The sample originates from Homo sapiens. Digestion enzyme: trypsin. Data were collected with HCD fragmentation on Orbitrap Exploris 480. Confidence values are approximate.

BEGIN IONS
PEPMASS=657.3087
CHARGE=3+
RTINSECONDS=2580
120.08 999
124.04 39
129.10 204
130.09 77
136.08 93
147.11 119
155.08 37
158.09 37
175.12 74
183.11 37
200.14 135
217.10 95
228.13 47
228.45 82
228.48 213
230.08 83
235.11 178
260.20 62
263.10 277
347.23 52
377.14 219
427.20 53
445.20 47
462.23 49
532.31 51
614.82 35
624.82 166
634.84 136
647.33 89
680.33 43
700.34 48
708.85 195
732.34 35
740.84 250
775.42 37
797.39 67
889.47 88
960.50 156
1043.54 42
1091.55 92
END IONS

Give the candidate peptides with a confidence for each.
* FDNIGM[Oxidation]NAMANKDNASLK	fairly confident, 95%

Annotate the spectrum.
120.08 -> imm. F, 129.10 -> y(1)-H2O, 130.09 -> y(1)-NH3, 147.11 -> y(1), 200.14 -> internal NI-CO, 228.13 -> internal NI, 230.08 -> internal DN, 235.11 -> a(2), 260.20 -> y(2), 263.10 -> b(2), 347.23 -> y(3), 377.14 -> b(3), 532.31 -> y(5), 647.33 -> y(6), 708.85 -> y(14)-CH4SO 2+, 732.34 -> y(14)-NH3 2+, 740.84 -> y(14) 2+, 775.42 -> y(7), 797.39 -> y(15) 2+, 889.47 -> y(8), 960.50 -> y(9), 1091.55 -> y(10)

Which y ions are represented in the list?
y1, y2, y3, y5, y6, y7, y8, y9, y10, y14 and y15.

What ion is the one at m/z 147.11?
m/z 147.11, ion y(1), the last residue (K), charge 1+.

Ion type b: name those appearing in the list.
b2 and b3.